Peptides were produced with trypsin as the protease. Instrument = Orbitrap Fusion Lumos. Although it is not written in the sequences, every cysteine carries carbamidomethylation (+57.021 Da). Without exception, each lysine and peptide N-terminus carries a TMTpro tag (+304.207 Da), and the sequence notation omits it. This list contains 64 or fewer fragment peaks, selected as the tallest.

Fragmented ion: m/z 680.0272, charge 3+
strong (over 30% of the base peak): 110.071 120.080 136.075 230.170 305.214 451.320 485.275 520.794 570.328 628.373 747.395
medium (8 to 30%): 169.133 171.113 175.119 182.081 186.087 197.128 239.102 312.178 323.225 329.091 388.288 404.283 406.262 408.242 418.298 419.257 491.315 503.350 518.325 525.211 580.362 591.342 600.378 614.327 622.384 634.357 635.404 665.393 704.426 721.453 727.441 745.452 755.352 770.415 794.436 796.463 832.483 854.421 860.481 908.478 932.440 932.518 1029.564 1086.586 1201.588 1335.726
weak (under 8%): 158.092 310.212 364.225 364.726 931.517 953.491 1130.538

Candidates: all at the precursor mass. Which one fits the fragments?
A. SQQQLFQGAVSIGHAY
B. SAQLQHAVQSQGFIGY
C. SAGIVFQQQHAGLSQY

B (SAQLQHAVQSQGFIGY).

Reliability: 99%
Peak annotations: 120.08 (imm(F)); 110.07 (imm(H)); 520.79 (b7++); 136.08 (imm(Y)); 485.28 (b6++); 570.33 (b8++); 305.21 (intact tag); 832.48 (b5); 634.36 (b9++); 770.42 (b12++); 591.34 (b3); 182.08 (y1); 704.43 (b4); 239.10 (y2)